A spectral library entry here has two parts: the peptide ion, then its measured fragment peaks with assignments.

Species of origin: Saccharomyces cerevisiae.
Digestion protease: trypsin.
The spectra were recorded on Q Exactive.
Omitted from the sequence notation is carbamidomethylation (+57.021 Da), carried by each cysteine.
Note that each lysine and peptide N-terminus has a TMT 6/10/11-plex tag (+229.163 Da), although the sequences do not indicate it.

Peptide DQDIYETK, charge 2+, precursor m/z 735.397
110.072	5	?
136.076	7	immonium Y
158.093	7	?
173.150	9	?
175.119	16	?
176.161	7	?
188.160	6	?
228.510	12	?
230.171	100	whole tag
233.130	6	?
245.126	4	?
247.198	4	?
261.124	5	?
273.214	6	?
343.256	7	?
345.197	16	b1+
358.231	5	?
374.216	4	?
376.277	34	y1+
473.257	5	b2+
477.325	17	y2+
490.256	6	?
505.243	10	?
522.270	6	?
533.366	4	?
540.723	6	?
563.342	7	?
588.284	29	b3+
606.355	5	?
634.381	7	?
635.350	13	?
658.354	5	?
701.370	10	b4+
769.435	8	y4+
864.436	8	b5+
882.521	8	y5+
993.480	8	b6+
1312.674	9	?
1314.683	5	?
1315.681	7	?
Certainty: confident, 99%

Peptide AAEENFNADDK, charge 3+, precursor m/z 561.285
110.072	78	?
120.081	34	immonium F
136.076	8	?
175.119	11	?
176.160	7	?
188.160	5	?
230.171	100	whole tag
248.181	9	?
331.219	6	?
333.185	10	?
347.182	19	?
359.214	5	?
365.240	6	?
372.245	8	b2+
376.277	69	y1+
393.234	21	?
411.704	11	?
430.288	7	?
432.231	6	?
433.298	9	?
440.214	12	?
446.245	5	?
447.249	7	?
463.309	6	?
477.324	15	?
489.288	7	?
491.303	9	y2+
501.288	11	b3+
543.346	28	?
544.330	50	?
556.298	35	?
574.377	30	?
596.347	5	?
596.849	7	?
597.351	7	?
606.331	8	y3+
630.331	13	b4+
665.361	6	?
693.358	10	?
744.375	16	b5+
Certainty: confident, 99%

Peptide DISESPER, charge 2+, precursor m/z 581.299
112.087	12	immonium R-NH3
116.071	12	?
158.093	17	y1-NH3+
175.119	100	y1+
199.108	10	int(PE-CO)
227.103	18	int(PE)
230.171	42	whole tag
244.093	8	?
244.130	7	?
269.125	6	?
273.213	14	?
345.198	54	b1+
366.178	8	?
376.276	7	?
384.189	46	y3-NH3+
401.215	14	y3+
430.287	14	a2+
458.282	23	b2+
466.242	11	?
471.221	11	y4-NH3+
488.247	45	y4+
527.304	8	b3-H2O+
545.314	29	b3+
572.298	7	p-H2O++
646.362	22	a4+
656.347	7	b4-H2O+
674.357	62	b4+
704.322	18	y6+
733.394	20	a5+
743.379	20	b5-H2O+
761.389	56	b5+
817.406	68	y7+
932.434	15	?
959.490	8	a7+
987.490	10	b7+
989.459	7	?
1003.471	23	?
1004.470	34	?
1006.482	31	?
1007.479	36	?
Certainty: confident, 99%

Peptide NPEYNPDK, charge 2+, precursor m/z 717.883
136.076	3	immonium Y
173.150	6	?
175.157	4	?
176.160	10	?
186.153	4	?
188.160	8	?
199.108	5	int(PE-CO)
227.103	11	int(PE)
230.171	100	whole tag
299.192	3	?
316.219	28	a1+
344.214	66	b1+
376.276	61	y1+
390.167	5	int(PEY)
430.230	3	?
441.267	5	b2+
474.277	3	y2-NH3+
491.304	5	y2+
504.210	7	int(PEYN)
542.315	11	a3+
570.310	27	b3+
588.357	62	y3+
685.373	5	y4-NH3+
702.400	19	y4+
705.378	10	a4+
709.373	8	p-NH3++
733.373	18	b4+
819.420	6	a5+
847.416	25	b5+
865.463	17	y5+
934.432	3	?
994.505	4	y6+
1059.495	9	b7+
1077.508	3	?
1091.559	33	y7+
1205.603	5	?
1259.618	3	?
1276.640	9	?
1277.638	10	?
1279.649	5	?
Certainty: confident, 99%

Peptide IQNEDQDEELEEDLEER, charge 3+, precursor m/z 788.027
136.076	13	?
158.093	12	y1-NH3+
175.119	46	y1+
215.140	15	int(EL-CO)
227.067	18	int(ED-H2O)
230.171	100	whole tag
241.083	22	int(EE-H2O)
243.135	16	int(EL)
244.094	22	int(NE)
245.078	27	int(ED)
245.114	11	?
259.093	14	int(EE)
304.162	42	y2+
315.260	18	a1+
342.094	11	?
343.255	47	b1+
356.110	13	int(DEE-H2O)
361.212	13	?
374.121	11	int(DEE)
376.277	20	?
433.205	15	y3+
460.281	11	?
471.314	54	b2+
473.330	12	?
546.290	42	y4+
585.357	38	b3+
661.317	26	y5+
686.406	15	a4+
714.400	41	b4+
717.383	14	?
760.404	11	?
790.360	37	y6+
829.426	57	b5+
901.391	11	y7-H2O+
919.402	46	y7+
957.487	19	b6+
1032.486	28	y8+
1072.514	26	b7+
1161.531	14	y9+
1330.600	14	b9+
Certainty: confident, 99%